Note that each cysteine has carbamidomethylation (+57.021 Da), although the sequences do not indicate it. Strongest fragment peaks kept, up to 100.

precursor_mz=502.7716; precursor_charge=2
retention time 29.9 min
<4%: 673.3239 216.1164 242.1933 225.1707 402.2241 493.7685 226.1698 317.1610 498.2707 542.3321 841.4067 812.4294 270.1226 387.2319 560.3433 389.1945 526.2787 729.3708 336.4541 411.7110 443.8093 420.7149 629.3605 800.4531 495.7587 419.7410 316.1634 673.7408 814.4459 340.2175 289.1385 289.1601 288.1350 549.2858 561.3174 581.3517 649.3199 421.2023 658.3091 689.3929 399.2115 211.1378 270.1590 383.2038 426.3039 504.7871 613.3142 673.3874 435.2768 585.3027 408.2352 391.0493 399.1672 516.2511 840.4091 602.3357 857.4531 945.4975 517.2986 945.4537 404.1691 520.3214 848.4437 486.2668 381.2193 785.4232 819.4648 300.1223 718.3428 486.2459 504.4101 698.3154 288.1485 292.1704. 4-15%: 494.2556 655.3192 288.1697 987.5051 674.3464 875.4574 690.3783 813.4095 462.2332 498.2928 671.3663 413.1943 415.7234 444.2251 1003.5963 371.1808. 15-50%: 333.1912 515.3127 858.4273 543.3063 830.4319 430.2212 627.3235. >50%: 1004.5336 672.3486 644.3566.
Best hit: RICLEWK - 0.98
Elemental formula: C45H73N13O11S | Calculated monoisotopic mass: 1003.5273 Da | Precursor error: +1.3 ppm | Explained intensity: 65% | Bonds covered: 4 of 6 | Protein: GT1-family glycosyltransferase (CCNA_03455, A0A0H3CEZ7) | Taxon: Caulobacter vibrioides
Ion assignments: 316.1634 = y2-17 | 333.1912 = y2 | 402.2241 = a3 | 413.1943 = b3-17 | 420.7149 = b6-18(2+) | 421.2023 = b6-17(2+) | 430.2212 = b3 | 444.2251 = y3-18 | 462.2332 = y3 | 493.7685 = p-18(2+) | 494.2556 = p-17(2+) | 515.3127 = a4 | 516.2511 = internal ICLE | 526.2787 = b4-17 | 543.3063 = b4 | 644.3566 = a5 | 655.3192 = b5-17 | 672.3486 = b5 | 830.4319 = a6 | 840.4091 = b6-18 | 841.4067 = b6-17 | 858.4273 = b6 | 1004.5336 = p

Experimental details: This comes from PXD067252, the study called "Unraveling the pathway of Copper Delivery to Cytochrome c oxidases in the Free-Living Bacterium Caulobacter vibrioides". Sample source (organism): Caulobacter vibrioides NA1000. Sample details: strain: NA1000; material: whole cells. enzyme=trypsin. Tandem mass spectra were obtained on timsTOF Pro.